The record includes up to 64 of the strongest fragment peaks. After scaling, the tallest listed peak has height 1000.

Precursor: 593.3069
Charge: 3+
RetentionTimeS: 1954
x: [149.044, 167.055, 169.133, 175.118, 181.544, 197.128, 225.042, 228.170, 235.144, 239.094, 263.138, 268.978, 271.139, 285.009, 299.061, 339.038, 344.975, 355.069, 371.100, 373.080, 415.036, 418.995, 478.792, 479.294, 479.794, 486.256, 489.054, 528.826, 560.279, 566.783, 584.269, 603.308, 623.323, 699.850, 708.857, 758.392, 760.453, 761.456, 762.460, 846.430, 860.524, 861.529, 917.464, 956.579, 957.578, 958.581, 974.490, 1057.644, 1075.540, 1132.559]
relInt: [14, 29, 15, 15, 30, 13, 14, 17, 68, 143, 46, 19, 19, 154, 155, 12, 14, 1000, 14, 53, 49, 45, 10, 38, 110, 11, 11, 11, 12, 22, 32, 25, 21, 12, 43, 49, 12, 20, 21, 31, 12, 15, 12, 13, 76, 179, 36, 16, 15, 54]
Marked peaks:
y_1+	175.118
y_5+	603.308
y_7+	846.430
y_8+	917.464
y_9+	974.490
y_10+	1075.540
y_11+	1132.559
y_11++	566.783
y_12++	623.323
y_14++	708.857
y_15++	758.392
b_2+	263.138
y_14-H2O++	699.850
a_2+	235.144
Likeliest peptide: VYVGNLGTGAGK(cm)GELER
Est. probability: 75%
Measured neutral mass: 1776.899 Da

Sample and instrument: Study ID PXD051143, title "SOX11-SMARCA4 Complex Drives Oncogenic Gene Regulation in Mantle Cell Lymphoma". Organism(s): Homo sapiens. The sample: strain: JVM2; material: nuclear protein extract; genotype: BioID2-SOX11 fusion; treatment: doxycycline 0.1 ug/mL and biotin 50 uM; time: 24 h; extract: streptavidin pull-down of biotinylated proteins. Cleaved with trypsin. Instrument = Orbitrap Fusion Lumos; fragmentation = HCD.